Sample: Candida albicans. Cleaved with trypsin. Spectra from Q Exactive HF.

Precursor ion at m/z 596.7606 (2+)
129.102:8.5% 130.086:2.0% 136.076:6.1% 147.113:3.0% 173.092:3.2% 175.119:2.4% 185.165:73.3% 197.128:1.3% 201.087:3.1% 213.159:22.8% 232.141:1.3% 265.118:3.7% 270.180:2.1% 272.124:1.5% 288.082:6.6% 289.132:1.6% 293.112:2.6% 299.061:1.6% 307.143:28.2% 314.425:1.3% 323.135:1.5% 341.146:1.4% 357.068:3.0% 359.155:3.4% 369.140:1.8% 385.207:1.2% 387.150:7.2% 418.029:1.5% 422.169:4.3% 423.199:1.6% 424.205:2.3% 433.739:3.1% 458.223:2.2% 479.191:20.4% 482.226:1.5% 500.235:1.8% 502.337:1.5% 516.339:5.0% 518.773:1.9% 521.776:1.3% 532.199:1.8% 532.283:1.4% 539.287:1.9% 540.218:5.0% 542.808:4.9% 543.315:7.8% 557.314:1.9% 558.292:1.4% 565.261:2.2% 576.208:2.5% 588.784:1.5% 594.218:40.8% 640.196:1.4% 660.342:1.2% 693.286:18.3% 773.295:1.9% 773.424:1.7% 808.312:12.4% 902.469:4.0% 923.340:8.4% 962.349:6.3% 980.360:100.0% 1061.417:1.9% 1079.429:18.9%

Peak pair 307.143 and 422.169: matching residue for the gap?
The spacing of 115.026 matches aspartate (D), whose residue mass is 115.027.

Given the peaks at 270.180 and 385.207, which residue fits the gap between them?
A gap of 115.027 fits aspartate (D), residue mass 115.027.

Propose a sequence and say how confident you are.
  IVGDDVN(deam)GDC(cam)K	0.99

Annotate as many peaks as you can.
- 129.10: y1-H2O
- 130.09: y1-NH3
- 147.11: y1
- 185.17: a2
- 213.16: b2
- 270.18: b3
- 272.12: internal VGD
- 288.08: internal GDD
- 289.13: y2-H2O
- 307.14: y2
- 385.21: b4
- 387.15: internal VGDD
- 422.17: y3
- 479.19: y4
- 482.23: b5-H2O
- 500.24: b5
- 540.22: y10^2
- 576.21: y5-H2O
- 594.22: y5
- 693.29: y6
- 808.31: y7
- 923.34: y8
- 962.35: y9-H2O
- 980.36: y9
- 1061.42: y10-H2O
- 1079.43: y10